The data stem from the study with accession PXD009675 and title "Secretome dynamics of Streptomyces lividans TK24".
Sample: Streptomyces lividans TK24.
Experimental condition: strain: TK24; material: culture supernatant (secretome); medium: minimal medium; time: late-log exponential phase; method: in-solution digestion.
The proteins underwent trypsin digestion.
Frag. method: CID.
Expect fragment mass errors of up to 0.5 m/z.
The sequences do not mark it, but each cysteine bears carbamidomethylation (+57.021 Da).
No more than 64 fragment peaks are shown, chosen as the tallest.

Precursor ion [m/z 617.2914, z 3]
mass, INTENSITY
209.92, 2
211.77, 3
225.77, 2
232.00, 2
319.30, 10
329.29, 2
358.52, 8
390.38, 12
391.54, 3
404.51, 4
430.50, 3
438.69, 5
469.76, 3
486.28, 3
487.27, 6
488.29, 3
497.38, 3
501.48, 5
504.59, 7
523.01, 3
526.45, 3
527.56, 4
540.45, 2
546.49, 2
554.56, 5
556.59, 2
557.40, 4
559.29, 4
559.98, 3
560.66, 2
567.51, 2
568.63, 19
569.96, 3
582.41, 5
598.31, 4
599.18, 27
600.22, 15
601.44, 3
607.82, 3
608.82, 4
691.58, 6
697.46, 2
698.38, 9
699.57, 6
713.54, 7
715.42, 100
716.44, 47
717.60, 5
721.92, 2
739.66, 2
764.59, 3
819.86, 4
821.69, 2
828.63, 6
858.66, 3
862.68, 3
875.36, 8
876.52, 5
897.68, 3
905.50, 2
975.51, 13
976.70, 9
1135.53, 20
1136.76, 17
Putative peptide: VLNRTEDFCPNNASGR [99%]
Precursor mass error: -0.7 ppm
Bonds covered: 6 of 15
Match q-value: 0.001
From protein: Secreted protein (SLIV_01030, A0ABM5QTM3)
Precursor neutral mass: 1848.852 Da
Order not fixed by the main ion series: V1-E6, P10-N12, S14-R16
Fragment ions: {"y7": 715.42, "y7 isotope": 716.44, "b9": 1135.53, "b9 2+": 568.63, "b8": 975.51, "y4": 390.38, "y3": 319.30, "y7-NH3": 698.38, "b8 isotope": 976.70, "y8": 875.36, "b6": 713.54, "b7": 828.63, "y8 isotope": 876.52, "y4 isotope": 391.54, "y7-H2O": 697.46}